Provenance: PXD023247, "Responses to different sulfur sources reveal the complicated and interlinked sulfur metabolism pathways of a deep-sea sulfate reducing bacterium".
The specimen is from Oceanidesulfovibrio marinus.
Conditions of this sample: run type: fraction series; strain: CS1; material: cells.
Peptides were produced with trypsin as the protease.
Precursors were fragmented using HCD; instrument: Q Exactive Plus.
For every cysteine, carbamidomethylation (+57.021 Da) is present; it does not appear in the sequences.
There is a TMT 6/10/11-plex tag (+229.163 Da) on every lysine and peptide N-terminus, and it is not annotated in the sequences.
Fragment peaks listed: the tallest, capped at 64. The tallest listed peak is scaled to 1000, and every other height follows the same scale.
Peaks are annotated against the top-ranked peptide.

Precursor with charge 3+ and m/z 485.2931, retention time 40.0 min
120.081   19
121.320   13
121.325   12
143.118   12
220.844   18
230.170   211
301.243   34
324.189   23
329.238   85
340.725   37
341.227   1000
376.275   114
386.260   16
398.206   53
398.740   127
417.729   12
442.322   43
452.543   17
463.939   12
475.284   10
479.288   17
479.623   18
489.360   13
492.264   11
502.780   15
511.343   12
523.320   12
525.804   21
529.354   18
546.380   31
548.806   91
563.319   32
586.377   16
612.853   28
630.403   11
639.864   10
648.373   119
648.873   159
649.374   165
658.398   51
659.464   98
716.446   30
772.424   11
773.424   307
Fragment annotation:
376.275	y1
489.360	y2
546.380	y3
659.464	y4
398.740	y5^2
563.319	y8^2
329.238	b1
442.322	b2
529.354	b3
658.398	b4
511.343	b3-H2O
301.243	a1
630.403	a4
479.288	precursor-H2O^3
230.170	whole tag
479.623	precursor-H2O^3 iso1
Possible sequences:
#1 VISEDIGLK plus a sodium ion in place of a proton (+21.982 Da), site not determined (prob. 90%)
Protein match: Chaperonin GroEL (groL, A0A6P1ZMB9) | Neutral mass: 1452.857 Da